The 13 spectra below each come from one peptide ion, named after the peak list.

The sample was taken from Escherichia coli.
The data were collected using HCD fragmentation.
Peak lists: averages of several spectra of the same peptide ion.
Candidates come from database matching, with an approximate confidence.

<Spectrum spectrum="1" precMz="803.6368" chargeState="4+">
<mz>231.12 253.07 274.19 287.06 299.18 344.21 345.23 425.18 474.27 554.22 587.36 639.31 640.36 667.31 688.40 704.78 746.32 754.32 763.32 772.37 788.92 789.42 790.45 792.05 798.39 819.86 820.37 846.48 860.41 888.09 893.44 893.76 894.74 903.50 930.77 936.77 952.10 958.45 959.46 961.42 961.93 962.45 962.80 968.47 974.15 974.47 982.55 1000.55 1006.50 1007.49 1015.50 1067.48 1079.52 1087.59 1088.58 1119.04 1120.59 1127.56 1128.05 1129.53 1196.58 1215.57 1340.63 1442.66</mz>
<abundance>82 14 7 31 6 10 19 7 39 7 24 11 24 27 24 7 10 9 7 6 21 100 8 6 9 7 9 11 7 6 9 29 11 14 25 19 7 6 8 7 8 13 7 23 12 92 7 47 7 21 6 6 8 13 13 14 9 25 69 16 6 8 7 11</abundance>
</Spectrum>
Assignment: MVLETGEHPGTLK(+226.08)DMVC(+57.02)SPGGTTIEAVR
Reliability: high
Fragment ions:
- 231.12: b(2)
- 274.19: y(2)
- 344.21: b(3)
- 345.23: y(3)
- 425.18: internal-TGEH
- 474.27: y(4)
- 587.36: y(5)
- 688.40: y(6)
- 772.37: y(20)^3
- 846.48: y(8)
- 903.50: y(9)
- 974.47: b(16)-NH3^2
- 982.55: y(10)-H2O
- 1000.55: y(10)
- 1087.59: y(11)
- 1088.58: y(11) iso1

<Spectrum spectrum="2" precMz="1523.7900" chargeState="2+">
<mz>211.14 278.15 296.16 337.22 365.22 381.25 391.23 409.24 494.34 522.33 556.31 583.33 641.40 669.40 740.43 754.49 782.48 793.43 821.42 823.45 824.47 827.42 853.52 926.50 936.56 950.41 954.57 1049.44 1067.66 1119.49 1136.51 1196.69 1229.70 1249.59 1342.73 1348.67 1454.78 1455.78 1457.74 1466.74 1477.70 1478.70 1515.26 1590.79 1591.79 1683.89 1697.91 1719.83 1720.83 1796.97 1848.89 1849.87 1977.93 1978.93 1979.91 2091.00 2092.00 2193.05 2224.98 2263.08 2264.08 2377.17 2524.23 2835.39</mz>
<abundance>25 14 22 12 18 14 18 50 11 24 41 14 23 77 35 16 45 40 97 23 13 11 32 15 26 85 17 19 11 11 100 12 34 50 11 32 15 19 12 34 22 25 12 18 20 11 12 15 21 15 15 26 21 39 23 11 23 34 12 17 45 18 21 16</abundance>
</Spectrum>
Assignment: LPPTLFIATLEEELEVISVCNLSGEVCK
Reliability: high
Taxon: Escherichia coli
Fragment ions:
- 211.14: b(2)
- 278.15: internal-PPT-H2O
- 296.16: internal-PPT
- 381.25: a(4)
- 391.23: b(4)-H2O
- 409.24: b(4)
- 494.34: a(5)
- 522.33: b(5)
- 556.31: internal-PPTLF
- 641.40: a(6)
- 669.40: b(6)
- 754.49: a(7)
- 782.48: b(7)
- 853.52: b(8)
- 936.56: b(9)-H2O
- 954.57: b(9)
- 1067.66: b(10)
- 1196.69: b(11)
- 1454.78: b(13)
- 1455.78: b(13) iso1

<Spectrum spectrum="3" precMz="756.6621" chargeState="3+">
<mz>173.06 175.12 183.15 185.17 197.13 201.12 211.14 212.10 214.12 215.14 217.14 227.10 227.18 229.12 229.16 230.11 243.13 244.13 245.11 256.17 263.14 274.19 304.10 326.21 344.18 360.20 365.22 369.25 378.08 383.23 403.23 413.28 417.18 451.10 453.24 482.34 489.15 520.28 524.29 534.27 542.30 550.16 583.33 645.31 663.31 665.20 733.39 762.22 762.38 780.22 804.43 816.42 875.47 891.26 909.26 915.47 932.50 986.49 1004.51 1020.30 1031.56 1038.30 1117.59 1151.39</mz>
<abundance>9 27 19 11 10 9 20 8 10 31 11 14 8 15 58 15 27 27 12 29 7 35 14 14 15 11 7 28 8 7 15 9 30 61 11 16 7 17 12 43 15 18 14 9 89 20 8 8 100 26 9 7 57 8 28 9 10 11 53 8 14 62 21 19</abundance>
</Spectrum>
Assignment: (+27.99)-C(+57.02)DM(+15.99)VDDEELLELVEMEVR
Reliability: very high
Fragment ions:
- 175.12: y(1)
- 201.12: internal-VE-CO
- 215.14: internal-EL-CO
- 227.18: internal-LL
- 229.12: internal-VE
- 243.13: internal-EL
- 274.19: y(2)
- 403.23: y(3)
- 451.10: b(3)
- 489.15: internal-DDEE
- 534.27: y(4)
- 550.16: b(4)
- 645.31: y(5)-H2O
- 663.31: y(5)
- 665.20: b(5)
- 762.38: y(6)
- 780.22: b(6)
- 875.47: y(7)
- 909.26: b(7)
- 986.49: y(8)-H2O
- 1004.51: y(8)
- 1020.30: b(8)-H2O
- 1038.30: b(8)
- 1117.59: y(9)
- 1151.39: b(9)

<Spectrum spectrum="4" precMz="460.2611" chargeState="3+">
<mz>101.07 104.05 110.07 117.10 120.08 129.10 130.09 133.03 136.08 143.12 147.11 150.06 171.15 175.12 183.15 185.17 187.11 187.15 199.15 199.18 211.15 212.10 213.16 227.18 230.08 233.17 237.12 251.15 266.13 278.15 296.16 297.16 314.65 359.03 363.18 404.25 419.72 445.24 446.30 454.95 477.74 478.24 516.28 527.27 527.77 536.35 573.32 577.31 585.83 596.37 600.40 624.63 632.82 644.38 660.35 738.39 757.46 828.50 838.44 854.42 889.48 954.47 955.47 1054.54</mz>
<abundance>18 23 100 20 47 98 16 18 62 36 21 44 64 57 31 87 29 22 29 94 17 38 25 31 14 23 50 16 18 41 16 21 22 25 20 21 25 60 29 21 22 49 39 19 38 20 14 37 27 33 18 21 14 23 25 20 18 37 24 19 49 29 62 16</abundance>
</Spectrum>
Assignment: IIVVTDSSKFNR
Reliability: high
Taxon: Escherichia coli
Fragment ions:
- 120.08: immonium F
- 175.12: y(1)
- 199.18: a(2)
- 227.18: b(2)
- 477.74: y(8)^2
- 527.27: y(9)^2
- 738.39: y(6)
- 954.47: y(8)

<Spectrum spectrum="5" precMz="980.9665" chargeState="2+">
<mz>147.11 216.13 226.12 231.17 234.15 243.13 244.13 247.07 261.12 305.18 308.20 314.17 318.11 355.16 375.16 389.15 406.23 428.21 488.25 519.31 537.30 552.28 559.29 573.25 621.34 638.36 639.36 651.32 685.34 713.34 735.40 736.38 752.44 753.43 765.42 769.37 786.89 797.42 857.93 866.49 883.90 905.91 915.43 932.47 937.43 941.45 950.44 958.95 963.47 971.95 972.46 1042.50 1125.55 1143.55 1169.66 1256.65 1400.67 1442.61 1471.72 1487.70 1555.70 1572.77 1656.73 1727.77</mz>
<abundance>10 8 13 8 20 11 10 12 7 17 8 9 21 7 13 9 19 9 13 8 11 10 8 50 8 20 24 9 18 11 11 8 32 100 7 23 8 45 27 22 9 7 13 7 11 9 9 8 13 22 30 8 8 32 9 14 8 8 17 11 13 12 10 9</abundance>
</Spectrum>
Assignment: MDAATNTITTTNNALTASK with a sodium ion in place of a proton (+21.982 Da) (unlocalised)
Reliability: very high
Fragment ions:
- 226.12: internal-AAT-H2O
- 244.13: internal-AAT
- 247.07: b(2)
- 318.11: b(3)
- 389.15: b(4)
- 428.21: y(4)
- 736.38: y(14)^2
- 786.89: y(15)^2
- 857.93: y(17)^2
- 915.43: y(18)^2
- 941.45: y(9)
- 971.95: precursor-H2O^2
- 972.46: precursor-NH3^2
- 1042.50: y(10)
- 1125.55: y(11)-H2O
- 1143.55: y(11)
- 1256.65: y(12)
- 1471.72: y(14)
- 1555.70: y(15)-NH3
- 1572.77: y(15)

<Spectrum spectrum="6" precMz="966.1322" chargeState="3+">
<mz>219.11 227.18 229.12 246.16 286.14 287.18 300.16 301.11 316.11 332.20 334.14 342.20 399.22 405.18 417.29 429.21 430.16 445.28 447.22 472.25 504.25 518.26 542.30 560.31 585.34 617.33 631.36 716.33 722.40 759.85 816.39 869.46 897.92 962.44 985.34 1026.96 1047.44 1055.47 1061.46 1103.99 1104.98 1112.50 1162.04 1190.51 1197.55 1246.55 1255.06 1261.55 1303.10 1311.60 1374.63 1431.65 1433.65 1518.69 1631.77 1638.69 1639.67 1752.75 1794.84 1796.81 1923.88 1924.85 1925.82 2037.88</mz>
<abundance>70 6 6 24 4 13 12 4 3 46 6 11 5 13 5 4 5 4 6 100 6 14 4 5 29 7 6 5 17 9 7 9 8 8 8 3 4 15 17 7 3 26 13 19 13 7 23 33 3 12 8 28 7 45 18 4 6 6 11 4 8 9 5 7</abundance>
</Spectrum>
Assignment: FAIIDAVNGEEYLSGLAEC(+31.99)FHLPEAR
Reliability: high
Taxon: Escherichia coli
Fragment ions:
- 219.11: b(2)
- 246.16: y(2)
- 286.14: internal-DAV
- 300.16: internal-IDA
- 301.11: internal-NGE
- 316.11: internal-GEE
- 332.20: b(3)
- 342.20: internal-IID
- 399.22: internal-IDAV
- 417.29: a(4)
- 430.16: internal-NGEE
- 445.28: b(4)
- 472.25: y(4)
- 542.30: b(5)-H2O
- 560.31: b(5)
- 585.34: y(5)
- 722.40: y(6)
- 869.46: y(7)

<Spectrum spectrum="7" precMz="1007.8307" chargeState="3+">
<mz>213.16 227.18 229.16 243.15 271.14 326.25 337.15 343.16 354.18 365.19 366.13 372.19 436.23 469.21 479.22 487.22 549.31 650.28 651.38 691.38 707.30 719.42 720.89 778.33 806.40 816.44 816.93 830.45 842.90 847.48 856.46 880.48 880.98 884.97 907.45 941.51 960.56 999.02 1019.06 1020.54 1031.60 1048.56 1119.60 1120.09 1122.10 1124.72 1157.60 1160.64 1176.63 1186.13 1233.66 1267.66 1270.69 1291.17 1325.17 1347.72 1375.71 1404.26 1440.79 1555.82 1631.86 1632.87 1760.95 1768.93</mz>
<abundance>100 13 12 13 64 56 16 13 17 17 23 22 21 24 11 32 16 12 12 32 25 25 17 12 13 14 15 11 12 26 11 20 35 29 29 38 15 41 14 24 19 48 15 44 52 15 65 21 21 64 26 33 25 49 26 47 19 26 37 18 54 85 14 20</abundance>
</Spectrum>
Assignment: NLTD(+43.99)YGAFVDLGGVDGLLHITDMAWKR
Reliability: very high
Taxon: Escherichia coli
Fragment ions:
- 343.16: internal-DLGG
- 691.38: y(5)
- 720.89: y(12)^2
- 806.40: y(6)
- 856.46: y(15)^2
- 884.97: y(16)^2
- 907.45: y(7)
- 941.51: y(17)^2
- 999.02: y(18)^2
- 1020.54: y(8)
- 1048.56: y(19)^2
- 1122.10: y(20)^2
- 1157.60: y(9)
- 1186.13: y(22)^2
- 1267.66: y(23)^2
- 1270.69: y(10)
- 1440.79: y(12)
- 1555.82: y(13)
- 1768.93: y(16)

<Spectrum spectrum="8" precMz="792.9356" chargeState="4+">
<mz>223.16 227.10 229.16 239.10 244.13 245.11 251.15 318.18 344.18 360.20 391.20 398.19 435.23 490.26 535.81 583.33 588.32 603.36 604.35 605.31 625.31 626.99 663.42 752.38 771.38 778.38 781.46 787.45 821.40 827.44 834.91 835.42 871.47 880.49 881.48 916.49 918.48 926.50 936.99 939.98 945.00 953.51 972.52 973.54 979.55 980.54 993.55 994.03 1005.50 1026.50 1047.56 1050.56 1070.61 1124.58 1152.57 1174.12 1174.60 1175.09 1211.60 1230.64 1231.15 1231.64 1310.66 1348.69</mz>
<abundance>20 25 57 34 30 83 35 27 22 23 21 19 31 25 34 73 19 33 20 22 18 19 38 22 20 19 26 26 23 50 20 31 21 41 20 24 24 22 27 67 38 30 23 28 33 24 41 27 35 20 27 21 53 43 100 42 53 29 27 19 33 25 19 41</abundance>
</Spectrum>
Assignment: HILSVLPEWPSNRVDELLPWNVVLTNK
Reliability: high
Fragment ions:
- 223.16: a(2)
- 244.13: y(2)-NH3
- 251.15: b(2)
- 398.19: internal-PWN
- 535.81: y(9)^2
- 583.33: y(10)-H2O^2
- 663.42: b(6)
- 787.45: y(7)
- 936.99: b(16)^2
- 973.54: y(8)
- 993.55: b(17)^2
- 1047.56: y(18)^2
- 1070.61: y(9)

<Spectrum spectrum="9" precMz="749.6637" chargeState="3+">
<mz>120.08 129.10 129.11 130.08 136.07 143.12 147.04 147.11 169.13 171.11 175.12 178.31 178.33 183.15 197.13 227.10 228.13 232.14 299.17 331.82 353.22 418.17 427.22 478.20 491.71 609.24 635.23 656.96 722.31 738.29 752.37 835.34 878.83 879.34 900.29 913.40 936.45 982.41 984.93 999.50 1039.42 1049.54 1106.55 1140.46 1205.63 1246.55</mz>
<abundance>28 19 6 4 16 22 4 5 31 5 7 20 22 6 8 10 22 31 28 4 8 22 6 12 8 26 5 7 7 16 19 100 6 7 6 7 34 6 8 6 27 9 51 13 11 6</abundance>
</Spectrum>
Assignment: CLPVTEVSDYTGFPEMMDGR
Reliability: high
Fragment ions:
- 120.08: immonium F
- 129.11: immonium R
- 136.07: immonium Y
- 169.13: internal-PV-CO
- 175.12: y(1)
- 197.13: internal-PV
- 227.10: internal-PE
- 232.14: y(2)
- 418.17: y(7)^2
- 427.22: internal-PVTE
- 478.20: y(4)
- 491.71: y(8)^2
- 609.24: y(5)
- 738.29: y(6)
- 835.34: y(7)
- 982.41: y(8)
- 1039.42: y(9)
- 1140.46: y(10)

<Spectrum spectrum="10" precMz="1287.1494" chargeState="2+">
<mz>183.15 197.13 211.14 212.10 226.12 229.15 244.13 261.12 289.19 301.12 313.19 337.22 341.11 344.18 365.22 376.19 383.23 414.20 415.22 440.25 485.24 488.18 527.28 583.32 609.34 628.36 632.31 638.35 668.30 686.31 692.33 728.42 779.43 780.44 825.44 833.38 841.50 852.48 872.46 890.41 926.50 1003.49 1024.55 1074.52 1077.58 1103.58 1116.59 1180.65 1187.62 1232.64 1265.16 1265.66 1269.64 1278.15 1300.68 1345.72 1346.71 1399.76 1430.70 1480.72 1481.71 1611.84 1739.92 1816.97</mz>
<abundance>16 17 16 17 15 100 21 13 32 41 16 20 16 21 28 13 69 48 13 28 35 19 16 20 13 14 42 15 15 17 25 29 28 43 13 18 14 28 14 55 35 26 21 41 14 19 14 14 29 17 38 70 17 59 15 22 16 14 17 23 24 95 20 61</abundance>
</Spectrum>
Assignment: GAE(+43.99)LANSFKPDVIIALGGGSPMDAAK
Reliability: high
Taxon: Escherichia coli
Fragment ions:
- 289.19: y(3)
- 440.25: internal-KPDV
- 632.31: y(6)
- 833.38: y(9)
- 890.41: y(10)
- 1003.49: y(11)
- 1074.52: y(12)
- 1187.62: y(13)
- 1278.15: precursor-H2O^2
- 1300.68: y(14)
- 1399.76: y(15)
- 1611.84: y(17)
- 1739.92: y(18)

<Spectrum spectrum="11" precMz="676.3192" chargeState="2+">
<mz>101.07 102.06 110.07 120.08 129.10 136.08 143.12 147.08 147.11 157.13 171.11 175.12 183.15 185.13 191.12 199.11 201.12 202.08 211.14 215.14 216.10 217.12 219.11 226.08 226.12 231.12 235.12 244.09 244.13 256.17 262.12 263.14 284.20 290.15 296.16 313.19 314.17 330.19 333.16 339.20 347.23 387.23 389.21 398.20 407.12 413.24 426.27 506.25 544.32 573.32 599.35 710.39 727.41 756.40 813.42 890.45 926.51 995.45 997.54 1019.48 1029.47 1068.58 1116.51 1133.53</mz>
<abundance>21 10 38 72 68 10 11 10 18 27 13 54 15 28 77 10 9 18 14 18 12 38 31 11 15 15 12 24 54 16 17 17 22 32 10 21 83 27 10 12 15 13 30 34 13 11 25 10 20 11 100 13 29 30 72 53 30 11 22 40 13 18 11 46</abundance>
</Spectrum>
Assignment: AFNEM(+31.99)QPIVDR
Reliability: very high
Taxon: Escherichia coli
Fragment ions:
- 101.07: immonium Q
- 102.06: immonium E
- 120.08: immonium F
- 175.12: y(1)
- 191.12: a(2)
- 219.11: b(2)
- 290.15: y(2)
- 333.16: b(3)
- 339.20: internal-QPI
- 389.21: y(3)
- 407.12: internal-NEM(+31.99)
- 599.35: y(5)
- 710.39: y(6)-NH3
- 727.41: y(6)
- 890.45: y(7)
- 1019.48: y(8)
- 1116.51: y(9)-NH3
- 1133.53: y(9)

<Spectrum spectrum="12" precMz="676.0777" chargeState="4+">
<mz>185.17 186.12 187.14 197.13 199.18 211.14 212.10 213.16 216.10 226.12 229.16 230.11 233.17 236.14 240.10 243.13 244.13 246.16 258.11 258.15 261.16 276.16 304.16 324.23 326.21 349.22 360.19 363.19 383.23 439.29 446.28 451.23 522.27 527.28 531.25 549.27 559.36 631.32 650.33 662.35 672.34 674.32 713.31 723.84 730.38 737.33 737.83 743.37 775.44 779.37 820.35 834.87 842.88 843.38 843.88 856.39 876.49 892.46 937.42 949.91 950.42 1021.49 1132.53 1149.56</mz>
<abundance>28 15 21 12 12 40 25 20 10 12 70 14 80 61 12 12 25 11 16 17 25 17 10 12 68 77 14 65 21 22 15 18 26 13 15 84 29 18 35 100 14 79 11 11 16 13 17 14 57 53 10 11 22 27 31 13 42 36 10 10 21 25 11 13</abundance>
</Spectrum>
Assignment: FLNTLYTM(+15.99)GPSPEPNM(+15.99)TILWSEK
Reliability: high
Taxon: Escherichia coli
Fragment ions:
- 233.17: a(2)
- 258.15: y(2)-H2O
- 261.16: b(2)
- 276.16: y(2)
- 363.19: y(3)
- 531.25: y(4)-H2O
- 549.27: y(4)
- 662.35: y(5)
- 775.44: y(6)
- 876.49: y(7)

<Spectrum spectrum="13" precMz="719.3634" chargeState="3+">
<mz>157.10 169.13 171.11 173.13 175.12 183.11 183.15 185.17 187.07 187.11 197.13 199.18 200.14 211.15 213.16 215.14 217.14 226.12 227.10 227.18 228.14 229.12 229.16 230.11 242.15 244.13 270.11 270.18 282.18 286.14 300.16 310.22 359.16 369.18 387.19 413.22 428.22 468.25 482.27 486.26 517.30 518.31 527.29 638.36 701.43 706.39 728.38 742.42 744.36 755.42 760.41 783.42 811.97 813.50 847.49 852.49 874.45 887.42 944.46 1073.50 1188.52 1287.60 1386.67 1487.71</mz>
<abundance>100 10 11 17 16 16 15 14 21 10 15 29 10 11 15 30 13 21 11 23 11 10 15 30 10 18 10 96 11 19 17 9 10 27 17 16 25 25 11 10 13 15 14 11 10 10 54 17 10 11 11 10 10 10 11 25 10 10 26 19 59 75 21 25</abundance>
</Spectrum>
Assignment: ILIGE(+43.99)VTVVDESEPFAHEK
Reliability: very high
Taxon: Escherichia coli
Fragment ions:
- 199.18: a(2)
- 227.18: b(2)
- 413.22: y(3)
- 728.38: y(6)
- 744.36: y(13)^2
- 944.46: y(8)
- 1073.50: y(9)
- 1188.52: y(10)
- 1287.60: y(11)
- 1386.67: y(12)
- 1487.71: y(13)